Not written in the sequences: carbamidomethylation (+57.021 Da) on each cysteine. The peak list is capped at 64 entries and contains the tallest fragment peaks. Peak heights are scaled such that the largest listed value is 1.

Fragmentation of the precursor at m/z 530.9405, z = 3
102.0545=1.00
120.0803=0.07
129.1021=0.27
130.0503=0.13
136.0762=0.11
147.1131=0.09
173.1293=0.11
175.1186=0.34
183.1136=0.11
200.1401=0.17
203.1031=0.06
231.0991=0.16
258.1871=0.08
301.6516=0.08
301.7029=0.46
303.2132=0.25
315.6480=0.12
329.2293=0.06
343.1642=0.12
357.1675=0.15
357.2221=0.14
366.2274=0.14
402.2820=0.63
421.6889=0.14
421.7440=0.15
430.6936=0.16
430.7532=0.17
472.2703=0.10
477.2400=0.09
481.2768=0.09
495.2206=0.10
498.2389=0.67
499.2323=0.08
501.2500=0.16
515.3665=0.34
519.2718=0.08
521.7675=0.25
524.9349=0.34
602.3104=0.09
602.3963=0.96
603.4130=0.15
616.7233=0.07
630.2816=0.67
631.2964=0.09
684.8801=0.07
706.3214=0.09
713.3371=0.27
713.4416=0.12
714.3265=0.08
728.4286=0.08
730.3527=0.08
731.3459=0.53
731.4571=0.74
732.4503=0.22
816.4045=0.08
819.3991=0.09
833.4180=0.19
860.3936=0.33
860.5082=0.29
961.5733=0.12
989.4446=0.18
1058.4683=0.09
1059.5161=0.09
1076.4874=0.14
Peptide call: Q(+0.98)RNTETEESLVKR
Estimated probability: 60%
Lower-ranked matches: QRN(+0.98)TETEESLVKR 35%
These differ only in where the modification sits.
Protein's organism: Homo sapiens
Fragment annotation under the best match: {"a1": 102.0545, "y5": 602.3963, "b5": 630.2816, "y3": 402.2820, "b6": 731.3459, "y5^2+": 301.7029, "y4": 515.3665, "prec-18^3+": 524.9349, "y1": 175.1186, "y2": 303.2132, "y7^2+": 430.7532, "b4": 501.2500, "internal-TE": 231.0991, "b7^2+": 430.6936, "y7-18^2+": 421.7440, "b6-18^2+": 357.1675, "y6-18^2+": 357.2221, "y6^2+": 366.2274, "b7-18^2+": 421.6889, "b5^2+": 315.6480, "y6-18": 713.4416, "b8^2+": 495.2206, "y8-18^2+": 472.2703, "y8^2+": 481.2768, "y4^2+": 258.1871, "internal-TE-28": 203.1031}

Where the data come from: The sample under study is from Homo sapiens. Peptides were produced with trypsin as the protease. Fragmentation method: HCD.